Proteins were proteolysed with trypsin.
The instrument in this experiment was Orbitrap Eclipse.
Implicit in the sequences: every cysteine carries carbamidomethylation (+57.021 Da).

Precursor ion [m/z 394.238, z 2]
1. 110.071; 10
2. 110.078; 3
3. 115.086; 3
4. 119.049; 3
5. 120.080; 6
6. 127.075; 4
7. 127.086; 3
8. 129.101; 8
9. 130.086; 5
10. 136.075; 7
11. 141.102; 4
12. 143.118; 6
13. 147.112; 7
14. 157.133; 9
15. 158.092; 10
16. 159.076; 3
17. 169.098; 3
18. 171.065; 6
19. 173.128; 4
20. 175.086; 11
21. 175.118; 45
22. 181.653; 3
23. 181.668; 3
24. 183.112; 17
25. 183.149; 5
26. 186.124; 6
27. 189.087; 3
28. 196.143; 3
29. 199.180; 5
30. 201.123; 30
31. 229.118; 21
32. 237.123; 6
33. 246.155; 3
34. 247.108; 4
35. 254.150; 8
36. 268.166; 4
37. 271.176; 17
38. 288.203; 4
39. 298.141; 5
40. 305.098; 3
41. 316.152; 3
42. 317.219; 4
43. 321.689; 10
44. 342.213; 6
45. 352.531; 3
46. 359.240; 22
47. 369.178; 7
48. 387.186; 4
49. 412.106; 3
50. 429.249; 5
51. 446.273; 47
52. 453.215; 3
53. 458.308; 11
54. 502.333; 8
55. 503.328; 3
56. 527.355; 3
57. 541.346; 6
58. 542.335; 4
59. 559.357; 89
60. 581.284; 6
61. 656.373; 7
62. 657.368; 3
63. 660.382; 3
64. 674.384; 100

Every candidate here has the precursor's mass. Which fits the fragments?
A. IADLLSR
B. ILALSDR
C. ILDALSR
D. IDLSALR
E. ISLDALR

D
Series b and y, matched ions: 2 for A, 2 for B, 3 for C, 7 for D and 5 for E.

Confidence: high
Labelled peaks:
674.384 → y6
559.357 → y5
446.273 → y4
175.118 → y1
201.123 → a2
359.240 → y3
229.118 → b2
271.176 → y2-NH3
158.092 → y1-NH3
656.373 → y6-H2O
541.346 → y5-H2O
342.213 → y3-NH3
429.249 → y4-NH3
298.141 → int DLS-H2O
542.335 → y5-NH3
288.203 → y2
387.186 → int DLSA
316.152 → int DLS
159.076 → int SA